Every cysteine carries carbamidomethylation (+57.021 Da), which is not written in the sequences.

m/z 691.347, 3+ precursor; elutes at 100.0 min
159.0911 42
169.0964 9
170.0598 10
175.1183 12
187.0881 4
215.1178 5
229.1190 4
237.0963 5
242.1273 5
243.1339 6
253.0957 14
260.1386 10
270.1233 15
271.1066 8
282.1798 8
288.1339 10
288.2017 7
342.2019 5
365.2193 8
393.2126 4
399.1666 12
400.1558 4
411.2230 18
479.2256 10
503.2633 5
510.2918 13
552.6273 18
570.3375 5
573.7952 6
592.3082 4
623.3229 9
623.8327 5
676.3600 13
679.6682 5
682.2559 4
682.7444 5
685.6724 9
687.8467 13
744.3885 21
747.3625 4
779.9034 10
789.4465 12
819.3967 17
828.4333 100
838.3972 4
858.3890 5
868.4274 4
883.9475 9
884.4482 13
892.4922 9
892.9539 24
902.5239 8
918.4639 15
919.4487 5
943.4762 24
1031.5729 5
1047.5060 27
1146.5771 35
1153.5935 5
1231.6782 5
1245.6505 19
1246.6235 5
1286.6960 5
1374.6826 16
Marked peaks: y14++ (828.43); imm. W (159.09); y9 (1146.58); y8 (1047.51); y16++ (943.48); y15++ (892.95); y12++ (744.39); y10 (1245.65); int. EPAL (411.22); y14+++ (552.63); y6 (819.40); y11 (1374.68); b2-H2O (270.12); y7 (918.46); y11++ (687.85); y15-NH3++ (884.45); int. PALEV (510.29); b3-H2O (399.17); y13++ (779.90); b2 (288.13); a2 (260.14); y10++ (623.32); precursor-NH3+++ (685.67); int. PA (169.10); y15-H2O++ (883.95); int. PAL (282.18); y9++ (573.80); int. LE (243.13); y4 (503.26); int. LEV (342.20); int. EV (229.12)
Top hit: WTEPALEVVEVCRPCVK 99%
Mods: only the fixed ones; Molecular formula: C91H146N24O27S2; Calculated mass: 2071.0231 Da; Intensity explained: 72%; Measured neutral mass: 2071.019 Da; Residues the ladder does not order: C12-R13, P14-K17

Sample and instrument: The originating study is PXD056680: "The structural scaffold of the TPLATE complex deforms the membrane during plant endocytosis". Species of origin: Arabidopsis thaliana. The protease here was trypsin.